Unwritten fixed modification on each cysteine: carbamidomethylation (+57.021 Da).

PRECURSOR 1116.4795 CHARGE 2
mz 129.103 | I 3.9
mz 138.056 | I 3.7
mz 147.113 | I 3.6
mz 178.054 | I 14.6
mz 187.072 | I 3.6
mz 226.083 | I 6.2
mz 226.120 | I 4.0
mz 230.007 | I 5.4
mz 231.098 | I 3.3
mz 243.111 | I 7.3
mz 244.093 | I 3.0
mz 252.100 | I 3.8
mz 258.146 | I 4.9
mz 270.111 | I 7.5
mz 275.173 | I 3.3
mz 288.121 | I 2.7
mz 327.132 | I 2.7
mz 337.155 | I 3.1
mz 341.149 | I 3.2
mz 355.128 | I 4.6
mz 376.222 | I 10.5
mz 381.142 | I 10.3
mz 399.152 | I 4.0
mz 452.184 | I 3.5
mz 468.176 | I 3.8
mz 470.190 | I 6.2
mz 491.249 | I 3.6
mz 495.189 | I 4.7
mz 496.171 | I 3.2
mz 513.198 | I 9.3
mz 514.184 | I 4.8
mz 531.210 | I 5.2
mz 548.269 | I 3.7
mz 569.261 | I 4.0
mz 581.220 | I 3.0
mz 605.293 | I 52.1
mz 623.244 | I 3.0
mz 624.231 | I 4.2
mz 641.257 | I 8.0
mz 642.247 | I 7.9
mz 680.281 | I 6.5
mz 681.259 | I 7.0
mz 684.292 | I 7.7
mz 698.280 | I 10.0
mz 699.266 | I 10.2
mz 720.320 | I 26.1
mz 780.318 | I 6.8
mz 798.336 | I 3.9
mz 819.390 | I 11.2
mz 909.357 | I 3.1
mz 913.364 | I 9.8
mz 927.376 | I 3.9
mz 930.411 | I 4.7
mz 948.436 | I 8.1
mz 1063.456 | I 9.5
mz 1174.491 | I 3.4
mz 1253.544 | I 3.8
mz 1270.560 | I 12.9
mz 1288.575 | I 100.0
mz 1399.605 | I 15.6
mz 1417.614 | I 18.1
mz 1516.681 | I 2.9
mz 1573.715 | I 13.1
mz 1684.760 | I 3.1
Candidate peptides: {"EGTENQGVEPQDEVDGGDTQK": "99%"}
Chemical formula: C88H138N26O42 | Monoisotopic mass: 2230.9462 Da | Mass error: -0.8 ppm | Protein: 1-phosphatidylinositol 3-phosphate 5-kinase (PIKFYVE, Q9Y2I7) | Species: Homo sapiens | Neutral mass: 2230.944 Da | Stretches of unproven order: E1-G2, E4-N5, P10-Q11
Ions assigned: 129.103 y1-H2O; 147.113 y1; 187.072 b2; 226.083 internal-EN-H2O; 226.120 internal-PQ; 231.098 internal-TE; 243.111 internal-NQ; 244.093 internal-EN; 258.146 y2-NH3; 270.111 b3-H2O; 275.173 y2; 288.121 b3; 341.149 internal-PQD; 376.222 y3; 399.152 b4-H2O; 470.190 internal-EPQD; 491.249 y4; 513.198 b5-H2O; 514.184 b5-NH3; 531.210 b5; 548.269 y5; 569.261 internal-PQDEV; 605.293 y6; 641.257 b6-H2O; 642.247 b6-NH3; 684.292 internal-PQDEVD; 698.280 b7-H2O; 699.266 b7-NH3; 720.320 y7; 798.336 b8-NH3; 819.390 y8; 927.376 b9-NH3; 930.411 y9-H2O; 948.436 y9; 1063.456 y10; 1174.491 y11-NH3; 1270.560 y12-H2O; 1288.575 y12; 1399.605 y13-H2O; 1417.614 y13; 1516.681 y14; 1573.715 y15; 1684.760 y16-NH3

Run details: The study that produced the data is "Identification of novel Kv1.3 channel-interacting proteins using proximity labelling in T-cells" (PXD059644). Species sampled: Homo sapiens. Conditions of this sample: strain: Jurkat clone E6-1; material: cells; medium: RPMI-1640 with 10% FBS. Digestion of the proteins employed trypsin. Run on Q Exactive. Fragment peaks have been charge-reduced to 1+ wherever their charge could be determined.